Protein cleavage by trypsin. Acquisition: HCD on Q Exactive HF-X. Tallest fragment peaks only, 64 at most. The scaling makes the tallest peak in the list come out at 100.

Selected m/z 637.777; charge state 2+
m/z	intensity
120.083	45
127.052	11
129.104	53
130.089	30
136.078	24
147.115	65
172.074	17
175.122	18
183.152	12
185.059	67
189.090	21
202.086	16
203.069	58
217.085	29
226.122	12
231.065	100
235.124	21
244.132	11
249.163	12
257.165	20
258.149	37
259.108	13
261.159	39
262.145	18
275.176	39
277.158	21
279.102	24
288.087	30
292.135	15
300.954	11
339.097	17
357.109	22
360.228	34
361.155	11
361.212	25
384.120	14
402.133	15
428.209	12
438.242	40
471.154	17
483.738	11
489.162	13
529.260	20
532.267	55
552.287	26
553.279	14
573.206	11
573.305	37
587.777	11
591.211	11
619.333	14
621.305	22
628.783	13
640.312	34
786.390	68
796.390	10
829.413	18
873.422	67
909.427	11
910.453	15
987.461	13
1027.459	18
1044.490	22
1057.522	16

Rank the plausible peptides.
DDGNSFSNYQK
Confidence: near certain, 99%
Next best: none

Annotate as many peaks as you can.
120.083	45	imm(F)
127.052	11	unassigned
129.104	53	y1-18
130.089	30	y1-17
136.078	24	imm(Y)
147.115	65	y1
172.074	17	int(GN)
175.122	18	unassigned
183.152	12	unassigned
185.059	67	unassigned
189.090	21	unassigned
202.086	16	int(NS)
203.069	58	a2
217.085	29	unassigned
226.122	12	unassigned
231.065	100	b2
235.124	21	unassigned
244.132	11	unassigned
249.163	12	unassigned
257.165	20	y2-18
258.149	37	y2-17
259.108	13	int(GNS)
261.159	39	unassigned
262.145	18	unassigned
275.176	39	y2
277.158	21	unassigned
279.102	24	unassigned
288.087	30	b3
292.135	15	int(YQ)
300.954	11	unassigned
339.097	17	unassigned
357.109	22	unassigned
360.228	34	unassigned
361.155	11	unassigned
361.212	25	unassigned
384.120	14	b4-18
402.133	15	b4
428.209	12	y7-18^2
438.242	40	y3
471.154	17	b5-18
483.738	11	unassigned
489.162	13	b5
529.260	20	unassigned
532.267	55	unassigned
552.287	26	y4
553.279	14	unassigned
573.206	11	unassigned
573.305	37	unassigned
587.777	11	unassigned
591.211	11	unassigned
619.333	14	unassigned
621.305	22	y5-18
628.783	13	unassigned
640.312	34	unassigned
786.390	68	y6
796.390	10	unassigned
829.413	18	unassigned
873.422	67	y7
909.427	11	unassigned
910.453	15	unassigned
987.461	13	y8
1027.459	18	y9-17
1044.490	22	y9
1057.522	16	unassigned

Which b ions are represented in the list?
b2, b3, b4 and b5.